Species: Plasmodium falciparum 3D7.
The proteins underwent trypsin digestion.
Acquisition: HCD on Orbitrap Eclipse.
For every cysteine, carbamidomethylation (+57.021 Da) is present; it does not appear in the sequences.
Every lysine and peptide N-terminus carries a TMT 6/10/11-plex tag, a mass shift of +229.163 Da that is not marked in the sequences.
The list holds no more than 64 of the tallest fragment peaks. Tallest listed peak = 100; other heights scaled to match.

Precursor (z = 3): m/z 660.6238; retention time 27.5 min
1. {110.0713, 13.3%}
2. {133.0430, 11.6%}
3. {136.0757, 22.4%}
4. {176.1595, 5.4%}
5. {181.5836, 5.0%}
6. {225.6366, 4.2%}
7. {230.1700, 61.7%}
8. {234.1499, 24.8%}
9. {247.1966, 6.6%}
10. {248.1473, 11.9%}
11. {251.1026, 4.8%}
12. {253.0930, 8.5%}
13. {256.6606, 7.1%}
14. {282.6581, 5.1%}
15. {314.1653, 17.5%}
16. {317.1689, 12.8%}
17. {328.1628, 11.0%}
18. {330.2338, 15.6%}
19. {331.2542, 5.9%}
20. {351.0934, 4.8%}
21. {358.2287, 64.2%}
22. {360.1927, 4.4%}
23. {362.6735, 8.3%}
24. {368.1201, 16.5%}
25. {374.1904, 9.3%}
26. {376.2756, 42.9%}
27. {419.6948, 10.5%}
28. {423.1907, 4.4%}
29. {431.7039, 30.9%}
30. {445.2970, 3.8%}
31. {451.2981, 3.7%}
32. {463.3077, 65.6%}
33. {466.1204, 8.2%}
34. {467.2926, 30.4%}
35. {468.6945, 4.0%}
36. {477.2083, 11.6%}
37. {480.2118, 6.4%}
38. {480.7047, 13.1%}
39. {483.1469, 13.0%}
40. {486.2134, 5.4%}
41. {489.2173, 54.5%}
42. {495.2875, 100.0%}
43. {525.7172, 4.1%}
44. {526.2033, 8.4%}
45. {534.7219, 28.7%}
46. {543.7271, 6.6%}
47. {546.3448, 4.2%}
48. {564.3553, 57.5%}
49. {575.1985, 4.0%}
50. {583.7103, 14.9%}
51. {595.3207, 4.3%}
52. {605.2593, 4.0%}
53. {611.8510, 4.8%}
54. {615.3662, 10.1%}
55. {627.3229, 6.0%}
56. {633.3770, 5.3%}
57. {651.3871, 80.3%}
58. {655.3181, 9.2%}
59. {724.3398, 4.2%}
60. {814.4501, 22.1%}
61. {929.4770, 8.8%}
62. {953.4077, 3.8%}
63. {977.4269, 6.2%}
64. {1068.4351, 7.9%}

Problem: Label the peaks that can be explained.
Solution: Imm-H (110.07), Imm-C(cam) (133.04), Imm-Y (136.08), cleaved tag (230.17), b2²⁺ (248.15), int YS (251.10), b3²⁺ (328.16), a1 (330.23), b1 (358.23), b4-H3PO4²⁺ (362.67), y1 (376.28), b5-H3PO4²⁺ (419.69), y2-H2O (445.30), y2 (463.31), a2 (467.29), b6-H3PO4²⁺ (477.21), b2 (495.29), b7-H3PO4²⁺ (534.72), y3-H2O (546.34), y3 (564.36), b7-NH3²⁺ (575.20), b7²⁺ (583.71), a3 (627.32), y4-H2O (633.38), y4 (651.39), b3 (655.32), b4-H3PO4 (724.34), y5 (814.45), y6 (929.48), b6-H3PO4 (953.41), b7-H3PO4 (1068.44)

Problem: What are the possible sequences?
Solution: QHCS[+79.9663]NDDYSTSK (near certain)

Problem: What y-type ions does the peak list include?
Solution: y1, y2, y3, y4, y5 and y6.

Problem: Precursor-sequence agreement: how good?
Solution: Expected m/z 660.6239; deviation -0.1 ppm.

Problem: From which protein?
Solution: Ubiquitin carboxyl-terminal hydrolase 1, putative (PF3D7_0104300, Q8I296), residues 2965 to 2976.